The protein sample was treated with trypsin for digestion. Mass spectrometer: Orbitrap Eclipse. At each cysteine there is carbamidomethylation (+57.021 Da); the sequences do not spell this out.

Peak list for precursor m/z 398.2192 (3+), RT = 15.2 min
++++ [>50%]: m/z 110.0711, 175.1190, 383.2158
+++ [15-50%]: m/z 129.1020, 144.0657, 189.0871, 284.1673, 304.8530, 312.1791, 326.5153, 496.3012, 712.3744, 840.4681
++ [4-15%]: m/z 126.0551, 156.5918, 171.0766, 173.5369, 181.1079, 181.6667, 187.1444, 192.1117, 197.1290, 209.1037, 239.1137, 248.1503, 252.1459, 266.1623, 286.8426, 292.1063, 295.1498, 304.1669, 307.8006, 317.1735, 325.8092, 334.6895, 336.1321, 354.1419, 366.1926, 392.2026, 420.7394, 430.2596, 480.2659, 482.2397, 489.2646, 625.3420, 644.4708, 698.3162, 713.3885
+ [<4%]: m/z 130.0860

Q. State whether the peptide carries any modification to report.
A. None.

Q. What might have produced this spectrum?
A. KHRQYPAHR
Conf.: 0.99

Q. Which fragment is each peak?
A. 175.1190 y1 | 312.1791 y2 | 156.5918 y2^2+ | 383.2158 y3 | 192.1117 y3^2+ | 480.2659 y4 | 266.1623 b2 | 713.3885 b5 | 295.1498 y2-17 | 366.1926 y3-17 | 248.1503 b2-18 | 181.1079 AH-28 internal | 209.1037 AH internal | 110.0711 Imm-H
Apparently also in the isolation window: DTHKSEIAHR, 3+, precursor 398.54. Ions: 354.1419 b3 | 482.2397 b4 | 496.3012 y4 | 625.3420 y5 | 698.3162 b6 | 712.3744 y6 | 840.4681 y7